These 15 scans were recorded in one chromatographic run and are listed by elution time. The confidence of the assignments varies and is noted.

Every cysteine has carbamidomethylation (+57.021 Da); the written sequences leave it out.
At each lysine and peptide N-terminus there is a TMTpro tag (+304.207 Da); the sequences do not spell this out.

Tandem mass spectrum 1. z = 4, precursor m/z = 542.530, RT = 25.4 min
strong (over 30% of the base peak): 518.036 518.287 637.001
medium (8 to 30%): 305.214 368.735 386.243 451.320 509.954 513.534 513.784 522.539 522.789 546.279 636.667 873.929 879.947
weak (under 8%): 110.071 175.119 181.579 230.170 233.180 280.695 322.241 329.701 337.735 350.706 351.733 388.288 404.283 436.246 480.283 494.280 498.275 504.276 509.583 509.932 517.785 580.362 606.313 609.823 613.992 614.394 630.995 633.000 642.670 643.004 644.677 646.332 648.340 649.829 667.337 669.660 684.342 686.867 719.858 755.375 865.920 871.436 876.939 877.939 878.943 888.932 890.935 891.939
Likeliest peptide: VRAAS[Phospho]SESSGDREK [98%]
Measured neutral mass: 2166.091 Da
Interpreted peaks:
parent-98^4: 518.036
parent-98^4 M+1: 518.287
b5-98^2: 386.243
y1: 451.320
y3^2: 368.735
cleaved tag: 305.214
y9^2: 649.829
b2^2: 280.695
b11-98^2: 667.337
b7-98^2: 494.280
y2: 580.362
b1: 404.283
b3-17: 614.394
y10-98^2: 684.342
y12-98^2: 755.375
y11-98^2: 719.858
b10-98^2: 609.823
y8^2: 606.313
b4^2: 351.733
y6^2: 498.275

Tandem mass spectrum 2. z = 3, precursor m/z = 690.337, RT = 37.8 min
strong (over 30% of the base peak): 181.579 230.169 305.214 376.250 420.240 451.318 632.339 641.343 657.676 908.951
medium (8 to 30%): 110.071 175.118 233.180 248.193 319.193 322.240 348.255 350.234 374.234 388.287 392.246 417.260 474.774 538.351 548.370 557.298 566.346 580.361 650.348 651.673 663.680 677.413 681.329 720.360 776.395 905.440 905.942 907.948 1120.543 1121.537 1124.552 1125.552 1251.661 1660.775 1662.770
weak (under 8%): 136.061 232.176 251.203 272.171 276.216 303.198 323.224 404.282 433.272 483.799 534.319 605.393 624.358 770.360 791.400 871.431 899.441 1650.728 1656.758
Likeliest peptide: DHYAYS[Phospho]DRPEK [95%]
Measured neutral mass: 2067.989 Da
Interpreted peaks:
parent-98^3: 657.676
cleaved tag: 305.214
y1: 451.318
b1: 420.240
immonium H: 110.071
y3: 677.413
y10-98^2: 776.395
y4^2: 417.260
y2: 580.361
b3: 720.360
b2: 557.298
y5^2: 474.774
a1: 392.246
y8-98: 1251.661
b4: 791.400

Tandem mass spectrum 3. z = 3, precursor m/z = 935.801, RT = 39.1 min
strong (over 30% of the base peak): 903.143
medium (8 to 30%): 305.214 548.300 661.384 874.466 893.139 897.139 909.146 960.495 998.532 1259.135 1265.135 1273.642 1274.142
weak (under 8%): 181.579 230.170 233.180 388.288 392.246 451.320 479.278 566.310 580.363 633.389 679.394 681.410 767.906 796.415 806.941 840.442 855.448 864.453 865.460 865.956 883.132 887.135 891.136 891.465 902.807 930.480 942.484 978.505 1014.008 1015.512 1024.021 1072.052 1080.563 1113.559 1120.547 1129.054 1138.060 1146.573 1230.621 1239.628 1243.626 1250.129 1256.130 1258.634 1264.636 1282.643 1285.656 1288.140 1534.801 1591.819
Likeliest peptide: SSSLPS[Phospho]DRGPPARDSTETEK [60%]; alternatively SSS[Phospho]LPSDRGPPARDSTETEK [40%]
Measured neutral mass: 2804.381 Da
Interpreted peaks (best match):
parent-98^3: 903.143
y13^2: 874.466
y6: 998.532
b3-18: 548.300
cleaved tag: 305.214
b7-98: 960.495
b4-18: 661.384
y1: 451.320
b1: 392.246
b19-98^2: 1129.054
b14-98^2: 855.448
y13-17^2: 865.956
y12^2: 796.415
y3: 681.410
y17^2: 1120.547
y12: 1591.819
b2: 479.278
y13-18^2: 865.460
b4: 679.394
b17-98^2: 1014.008
y7: 1113.559
y11^2: 767.906
y11: 1534.801
y2: 580.363
b3: 566.310

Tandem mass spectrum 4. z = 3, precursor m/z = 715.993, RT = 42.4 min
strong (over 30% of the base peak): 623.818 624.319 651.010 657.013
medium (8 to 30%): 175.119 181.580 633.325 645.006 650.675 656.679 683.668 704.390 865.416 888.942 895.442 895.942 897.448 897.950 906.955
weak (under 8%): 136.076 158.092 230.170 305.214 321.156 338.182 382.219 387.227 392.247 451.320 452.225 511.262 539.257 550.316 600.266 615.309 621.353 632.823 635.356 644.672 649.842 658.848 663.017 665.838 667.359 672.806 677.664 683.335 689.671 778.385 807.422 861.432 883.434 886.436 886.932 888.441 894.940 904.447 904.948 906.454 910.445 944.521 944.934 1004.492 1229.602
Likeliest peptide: SGTAT[Phospho]PQRSGS[Phospho]ISNYR [55%]; alternatively SGTAT[Phospho]PQRS[Phospho]GSISNYR [30%]; alternatively SGTAT[Phospho]PQRSGSIS[Phospho]NYR [10%]
Measured neutral mass: 2144.957 Da
Interpreted peaks (best match):
y11-98^2 M+1: 624.319
y11-98^2: 623.818
b5-98: 704.390
y1: 175.119
y8-98: 865.416
y4: 539.257
b3: 550.316
parent-98^3: 683.335
immonium Y: 136.076
cleaved tag: 305.214
y2-17: 321.156
b4: 621.353
y11^2: 672.806
y2: 338.182
y7-98: 778.385
y1-17: 158.092
b1: 392.247
int(PQR): 382.219
y3: 452.225
y9-98^2: 511.262

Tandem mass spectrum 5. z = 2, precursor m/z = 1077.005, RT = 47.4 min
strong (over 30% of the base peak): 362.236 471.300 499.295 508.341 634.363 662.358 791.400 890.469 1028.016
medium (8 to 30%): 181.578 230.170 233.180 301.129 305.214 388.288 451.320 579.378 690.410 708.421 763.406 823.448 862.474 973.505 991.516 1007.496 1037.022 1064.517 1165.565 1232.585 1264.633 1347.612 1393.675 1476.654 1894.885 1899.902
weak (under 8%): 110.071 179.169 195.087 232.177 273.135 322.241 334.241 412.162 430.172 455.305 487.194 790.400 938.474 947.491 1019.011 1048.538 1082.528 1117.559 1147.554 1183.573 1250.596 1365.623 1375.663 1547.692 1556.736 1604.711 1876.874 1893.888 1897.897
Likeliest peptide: GHYEVTGS[Phospho]DDEAGK [99%]
Measured neutral mass: 2151.995 Da
Interpreted peaks:
b4: 791.400
b2: 499.295
parent-98^2: 1028.016
b3: 662.358
b5: 890.469
b1: 362.236
a2: 471.300
y2: 508.341
a3: 634.363
cleaved tag: 305.214
y3: 579.378
y9-98: 1165.565
y1: 451.320
y4: 708.421
y5: 823.448
y8-98: 1064.517
a4: 763.406
b10-98: 1347.612
a5: 862.474
b6: 991.516
b9-98: 1232.585
y10-98: 1264.633
b6-18: 973.505
y4-18: 690.410
y7-98: 1007.496
y11-98: 1393.675
int(HY): 301.129
b11-98: 1476.654
y6: 938.474
y12-98: 1556.736
immonium H: 110.071
b8-98: 1117.559
b7: 1048.538
int(HYE-18): 412.162
a1: 334.241
int(HY-28): 273.135
b12-98: 1547.692
int(HYE): 430.172
b13-98: 1604.711

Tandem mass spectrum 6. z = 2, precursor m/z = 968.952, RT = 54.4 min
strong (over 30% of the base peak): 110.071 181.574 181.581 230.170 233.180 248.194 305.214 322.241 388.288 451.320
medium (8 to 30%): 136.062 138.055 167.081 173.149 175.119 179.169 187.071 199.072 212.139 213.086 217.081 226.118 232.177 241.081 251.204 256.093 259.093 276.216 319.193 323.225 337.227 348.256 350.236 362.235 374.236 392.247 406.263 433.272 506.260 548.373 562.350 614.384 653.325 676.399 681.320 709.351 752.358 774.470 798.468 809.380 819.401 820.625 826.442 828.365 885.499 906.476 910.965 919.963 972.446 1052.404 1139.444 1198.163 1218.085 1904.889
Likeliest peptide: SCEAGY[Phospho]SPSYK [75%]; alternatively SCEAGYS[Phospho]PSYK [25%]
Measured neutral mass: 1935.889 Da
Interpreted peaks (best match):
cleaved tag: 305.214
y1: 451.320
y4: 798.468
b3: 681.320
parent-98^2: 919.963
b1: 392.247
y2: 614.384
b5: 809.380
a3: 653.325
y5: 885.499
b7: 1139.444
b6: 1052.404
b4: 752.358

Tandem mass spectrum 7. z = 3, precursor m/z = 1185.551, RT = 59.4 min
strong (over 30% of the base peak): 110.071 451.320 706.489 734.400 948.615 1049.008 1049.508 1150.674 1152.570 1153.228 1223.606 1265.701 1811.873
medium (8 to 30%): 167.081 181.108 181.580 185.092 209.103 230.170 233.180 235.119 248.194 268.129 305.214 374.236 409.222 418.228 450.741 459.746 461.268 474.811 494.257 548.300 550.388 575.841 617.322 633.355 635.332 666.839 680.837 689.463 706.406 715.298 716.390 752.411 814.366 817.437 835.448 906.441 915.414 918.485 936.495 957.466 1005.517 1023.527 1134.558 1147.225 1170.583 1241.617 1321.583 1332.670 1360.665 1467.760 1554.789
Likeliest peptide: S[Phospho]SSSVTTSEAHPSTPCSSDDSDLERVK [80%]; alternatively SS[Phospho]SSVTTSEAHPSTPCSSDDSDLERVK [10%]; alternatively SSS[Phospho]SVTTSEAHPSTPCSSDDSDLERVK [5%]
Measured neutral mass: 3553.631 Da
Interpreted peaks (best match):
immonium H: 110.071
y5: 948.615
y7: 1150.674
b10-98: 1223.606
y16^2 M+1: 1049.508
b9-98: 1152.570
y13: 1811.873
y8: 1265.701
b5-98: 734.400
y16^2: 1049.008
y3: 706.489
y1: 451.320
b4-98: 635.332
y13^2: 906.441
b6-98: 835.448
int(HP): 235.119
cleaved tag: 305.214
b11-98: 1360.665
y7^2: 575.841
b7-98: 936.495
b8-98: 1023.527
y2: 550.388
b2-98: 461.268
y5^2: 474.811
b10: 1321.583
int(PS-18): 167.081
y8^2: 633.355
int(AH-28): 181.108
b3-98: 548.300
int(AH): 209.103
b11-98^2: 680.837
y11: 1554.789
y10: 1467.760
b5-18: 814.366
b6-18: 915.414
b4-18: 715.298
int(PS): 185.092
y3-17: 689.463

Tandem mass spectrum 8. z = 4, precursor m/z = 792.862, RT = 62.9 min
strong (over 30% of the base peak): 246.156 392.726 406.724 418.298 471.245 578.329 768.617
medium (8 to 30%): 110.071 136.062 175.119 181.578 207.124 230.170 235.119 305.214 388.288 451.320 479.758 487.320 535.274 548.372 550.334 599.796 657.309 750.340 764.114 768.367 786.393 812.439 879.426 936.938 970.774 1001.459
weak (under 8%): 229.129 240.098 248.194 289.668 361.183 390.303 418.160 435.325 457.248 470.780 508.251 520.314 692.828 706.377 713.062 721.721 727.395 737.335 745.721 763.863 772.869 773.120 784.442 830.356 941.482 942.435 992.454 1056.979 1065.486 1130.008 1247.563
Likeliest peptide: LCPHEQEDADCSSES[Phospho]VKFDAR [45%]; alternatively LCPHEQEDADCSS[Phospho]ESVKFDAR [30%]; alternatively LCPHEQEDADCS[Phospho]SESVKFDAR [25%]
Measured neutral mass: 3167.419 Da
Interpreted peaks (best match):
y2: 246.156
b2: 578.329
parent-98^4 M+1: 768.617
b1: 418.298
b5^2: 471.245
b4^2: 406.724
b8^2: 657.309
parent-98^4: 768.367
b6^2: 535.274
int(PH-28): 207.124
cleaved tag: 305.214
y11-98^2: 786.393
b10^2: 750.340
b4: 812.439
int(PH): 235.119
immonium H: 110.071
y1: 175.119
a2: 550.334
b7^2: 599.796
y13-98^2: 879.426
y14-98^2: 936.938
y15-98^2: 1001.459
y17-98^2: 1130.008
y4: 508.251
b5: 941.482
y3: 361.183
b9^2: 692.828
y5^2: 470.780
a1: 390.303
y16-98^2: 1065.486
a4: 784.442
y6^2: 520.314
y2-17: 229.129
y10-98^2: 706.377
b11^2: 830.356

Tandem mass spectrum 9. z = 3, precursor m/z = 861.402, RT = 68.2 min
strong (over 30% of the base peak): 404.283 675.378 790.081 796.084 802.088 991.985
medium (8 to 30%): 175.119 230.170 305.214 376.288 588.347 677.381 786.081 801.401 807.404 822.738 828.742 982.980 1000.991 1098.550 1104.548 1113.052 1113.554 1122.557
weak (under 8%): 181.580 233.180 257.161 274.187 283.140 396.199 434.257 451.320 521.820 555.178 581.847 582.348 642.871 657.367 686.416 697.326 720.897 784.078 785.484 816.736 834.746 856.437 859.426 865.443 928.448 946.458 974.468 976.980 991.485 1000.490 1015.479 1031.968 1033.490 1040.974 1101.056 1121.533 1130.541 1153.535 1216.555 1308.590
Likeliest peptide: VPANVTRQNS[Phospho]SSS[Phospho]DSGGSIVR [65%]; alternatively VPANVTRQNS[Phospho]SS[Phospho]SDSGGSIVR [20%]; alternatively VPANVTRQNS[Phospho]SSSDS[Phospho]GGSIVR [15%]
Measured neutral mass: 2581.184 Da
Interpreted peaks (best match):
b1: 404.283
y7: 675.378
parent-98^3: 828.742
y1: 175.119
a1: 376.288
cleaved tag: 305.214
b10-98^2: 677.381
y6: 588.347
y11-98: 1033.490
b4: 686.416
b7^2: 521.820
b9^2: 642.871
b11-98^2: 720.897
y20-98^2: 1040.974
y9-98: 859.426
y2-17: 257.161
y10-98: 946.458
int(PAN): 283.140
b5: 785.484
y7-18: 657.367
y2: 274.187

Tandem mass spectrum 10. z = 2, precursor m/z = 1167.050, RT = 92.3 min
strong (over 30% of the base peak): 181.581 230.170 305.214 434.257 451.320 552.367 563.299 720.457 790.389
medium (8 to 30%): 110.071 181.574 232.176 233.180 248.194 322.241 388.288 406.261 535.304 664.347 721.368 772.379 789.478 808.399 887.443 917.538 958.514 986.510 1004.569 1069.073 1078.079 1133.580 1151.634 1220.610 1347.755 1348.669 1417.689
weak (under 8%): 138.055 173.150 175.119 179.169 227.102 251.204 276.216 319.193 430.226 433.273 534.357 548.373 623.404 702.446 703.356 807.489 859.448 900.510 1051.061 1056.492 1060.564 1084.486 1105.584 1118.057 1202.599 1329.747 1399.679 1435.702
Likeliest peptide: EETGS[Phospho]PVFSQS[Phospho]PATK [95%]
Measured neutral mass: 2332.085 Da
Interpreted peaks:
y4: 720.457
b5-98: 790.389
y1: 451.320
cleaved tag: 305.214
b1: 434.257
y2: 552.367
b2: 563.299
b7-98: 986.510
b3: 664.347
y10-98: 1347.755
y5-98: 789.478
y8-98: 1151.634
b8-98: 1133.580
b4: 721.368
y7-98: 1004.569
a1: 406.261
a2: 535.304
b9-98: 1220.610
y6-98: 917.538
y4-18: 702.446
y3: 623.404
parent-98^2: 1118.057
b7: 1084.486
a7: 1056.492
b4-18: 703.356
y2-18: 534.357

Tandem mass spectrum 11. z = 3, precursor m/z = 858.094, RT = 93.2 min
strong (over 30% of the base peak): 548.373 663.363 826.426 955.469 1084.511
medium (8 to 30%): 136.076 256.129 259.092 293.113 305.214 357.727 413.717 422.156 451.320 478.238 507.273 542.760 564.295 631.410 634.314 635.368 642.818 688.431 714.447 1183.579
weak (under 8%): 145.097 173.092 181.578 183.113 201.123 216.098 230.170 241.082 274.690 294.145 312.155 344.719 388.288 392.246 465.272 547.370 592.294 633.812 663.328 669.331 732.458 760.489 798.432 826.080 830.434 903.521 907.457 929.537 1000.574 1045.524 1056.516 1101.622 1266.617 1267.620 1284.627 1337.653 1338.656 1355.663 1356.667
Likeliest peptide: SDGVYEEVTATASQTT[Phospho]PK [95%]
Measured neutral mass: 2571.260 Da
Interpreted peaks:
y2: 548.373
b4: 663.363
b7: 1084.511
b5: 826.426
b6: 955.469
b8: 1183.579
y3-98: 631.410
immonium Y: 136.076
int(YE): 293.113
y1: 451.320
b2: 507.273
int(EE): 259.092
int(YEE): 422.156
b3: 564.295
a4: 635.368
cleaved tag: 305.214
y4-98: 732.458
b9: 1284.627
int(TA): 173.092
int(VT-18): 183.113
y4: 830.434
b9-18 M+1: 1267.620
y2^2: 274.690
int(SQ): 216.098
y6: 1045.524
b9-18: 1266.617
b1: 392.246
int(EE-18): 241.082
b10 M+1: 1356.667
int(VT): 201.123
b10: 1355.663
a7: 1056.516
b10-18 M+1: 1338.656
b10-18: 1337.653
int(TA-28): 145.097
a5: 798.432

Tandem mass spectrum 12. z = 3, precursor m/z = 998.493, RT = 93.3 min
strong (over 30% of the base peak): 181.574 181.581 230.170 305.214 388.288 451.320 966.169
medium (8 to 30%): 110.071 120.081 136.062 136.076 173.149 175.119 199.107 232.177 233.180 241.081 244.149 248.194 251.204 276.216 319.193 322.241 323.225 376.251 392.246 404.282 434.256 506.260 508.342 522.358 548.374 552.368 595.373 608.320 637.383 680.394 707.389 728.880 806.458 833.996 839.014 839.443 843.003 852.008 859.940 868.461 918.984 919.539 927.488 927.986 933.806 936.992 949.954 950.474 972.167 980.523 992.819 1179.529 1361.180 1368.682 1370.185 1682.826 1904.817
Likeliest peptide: SSEVVLSGDDEDYQRIY[Phospho]TTK [45%]; alternatively SSEVVLSGDDEDY[Phospho]QRIYTTK [25%]; alternatively SSEVVLSGDDEDYQRIYT[Phospho]TK [15%]
Measured neutral mass: 2992.457 Da
Interpreted peaks (best match):
y1: 451.320
cleaved tag: 305.214
b1: 392.246
b3: 608.320
b4: 707.389
b5: 806.458
y2: 552.368
b6: 919.539
y8^2: 728.880
immonium Y: 136.076
parent-17^3: 992.819

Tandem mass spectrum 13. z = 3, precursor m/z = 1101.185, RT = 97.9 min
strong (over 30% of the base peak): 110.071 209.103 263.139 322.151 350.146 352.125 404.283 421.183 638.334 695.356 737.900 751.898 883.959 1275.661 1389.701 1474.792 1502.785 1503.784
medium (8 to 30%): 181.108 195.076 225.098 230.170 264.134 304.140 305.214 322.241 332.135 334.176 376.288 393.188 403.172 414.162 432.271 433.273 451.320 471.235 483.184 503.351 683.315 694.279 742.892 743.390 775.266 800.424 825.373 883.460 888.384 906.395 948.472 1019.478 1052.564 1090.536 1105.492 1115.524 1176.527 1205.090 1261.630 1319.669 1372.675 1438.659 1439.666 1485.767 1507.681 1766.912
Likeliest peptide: VVGGRENGSDNLPPS[Phospho]PGSGDQTLPDHAPF [90%]
Measured neutral mass: 3300.533 Da
Interpreted peaks:
b12^2: 751.898
b11^2: 695.356
immonium H: 110.071
int(PDHA): 421.183
b10^2: 638.334
a12: 1474.792
y2: 263.139
int(PDH): 350.146
b12 M+1: 1503.784
b12: 1502.785
b1: 404.283
b15-98^2 M+1: 883.959
b10: 1275.661
b11: 1389.701
int(HA): 209.103
b13^2: 800.424
b15-98^2: 883.460
cleaved tag: 305.214
y6: 683.315
b2: 503.351
a1: 376.288
y14 M+1: 1439.666
b12-17^2: 743.390
int(PGSGD): 414.162
y3: 334.176
b12-18^2: 742.892
b12-17: 1485.767
y15-98: 1507.681
b11-17: 1372.675
int(HA-28): 181.108
y14: 1438.659
y4: 471.235

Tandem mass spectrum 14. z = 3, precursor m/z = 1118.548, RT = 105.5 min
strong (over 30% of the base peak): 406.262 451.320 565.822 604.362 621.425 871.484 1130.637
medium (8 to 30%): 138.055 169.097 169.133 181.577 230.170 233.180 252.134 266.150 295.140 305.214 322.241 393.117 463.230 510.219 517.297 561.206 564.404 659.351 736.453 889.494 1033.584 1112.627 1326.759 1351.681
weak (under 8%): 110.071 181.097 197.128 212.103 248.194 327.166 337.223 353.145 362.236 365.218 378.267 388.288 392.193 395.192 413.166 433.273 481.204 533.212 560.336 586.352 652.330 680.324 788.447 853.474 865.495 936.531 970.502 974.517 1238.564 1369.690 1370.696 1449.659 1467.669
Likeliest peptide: TPTPST[Phospho]PGDTQPNT[Phospho]PAPVPPAEDGIK [90%]; alternatively TPTPSTPGDT[Phospho]QPNT[Phospho]PAPVPPAEDGIK [5%]
Measured neutral mass: 3352.622 Da
Interpreted peaks (best match):
y8: 1130.637
y8^2: 565.822
y1: 451.320
b1: 406.262
y3: 621.425
b3: 604.362
b6-98: 871.484
cleaved tag: 305.214
y7: 1033.584
int(PNT[Phospho]): 393.117
y4: 736.453
int(PV-28): 169.133
int(PPAED): 510.219
int(PA): 169.097
y10: 1326.759
int(PNT[Phospho]PA): 561.206
y8-18: 1112.627
int(PAP): 266.150
y7^2: 517.297
y2: 564.404
int(PAPV): 365.218
y6: 936.531
int(PN): 212.103
int(PPAE): 395.192
y5: 865.495
a1: 378.267
int(PAED): 413.166
b3-18: 586.352
b11-98 M+1: 1370.696
b11: 1467.669
b11-98: 1369.690
b9: 1238.564
int(PV): 197.128
int(TQP): 327.166
b11-18: 1449.659
b5: 788.447

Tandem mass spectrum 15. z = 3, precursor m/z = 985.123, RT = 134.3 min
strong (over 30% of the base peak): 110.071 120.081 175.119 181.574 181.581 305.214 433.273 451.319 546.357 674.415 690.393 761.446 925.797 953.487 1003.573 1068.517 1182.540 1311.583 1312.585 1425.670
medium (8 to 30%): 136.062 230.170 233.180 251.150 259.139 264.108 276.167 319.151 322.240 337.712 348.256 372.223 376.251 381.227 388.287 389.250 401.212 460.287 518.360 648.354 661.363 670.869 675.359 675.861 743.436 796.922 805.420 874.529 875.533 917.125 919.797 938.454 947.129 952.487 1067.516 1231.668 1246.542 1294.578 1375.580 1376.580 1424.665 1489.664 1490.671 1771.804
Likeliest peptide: AGLQSLETS[Phospho]GHLEDDFDM[Oxidation]FALTR [80%]; alternatively AGLQSLET[Phospho]SGHLEDDFDM[Oxidation]FALTR [20%]
Measured neutral mass: 2952.347 Da
Interpreted peaks (best match):
b7: 1003.573
y11-64 M+1: 1312.585
b3: 546.357
y6-64: 690.393
immonium H: 110.071
b4: 674.415
b5: 761.446
y11-64: 1311.583
y1: 175.119
y10-64: 1182.540
y9-64 M+1: 1068.517
b2: 433.273
cleaved tag: 305.214
immonium F: 120.081
b1: 376.251
y12-64: 1424.665
y9-64: 1067.516
b5-18: 743.436
y8-64: 952.487
b13-98^2: 805.420
y3-17: 372.223
y4: 460.287
b6 M+1: 875.533
y3: 389.250
b6: 874.529
y11 M+1: 1376.580
y2-17: 259.139
a1: 348.256
y11: 1375.580
a3: 518.360
y2: 276.167
y10: 1246.542

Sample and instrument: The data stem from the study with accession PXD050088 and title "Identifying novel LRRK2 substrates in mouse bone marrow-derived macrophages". Organism(s): Mus musculus. Sample conditions: material: bone marrow-derived macrophages. Protein cleavage by trypsin. Acquisition details: instrument Orbitrap Eclipse, fragmentation HCD.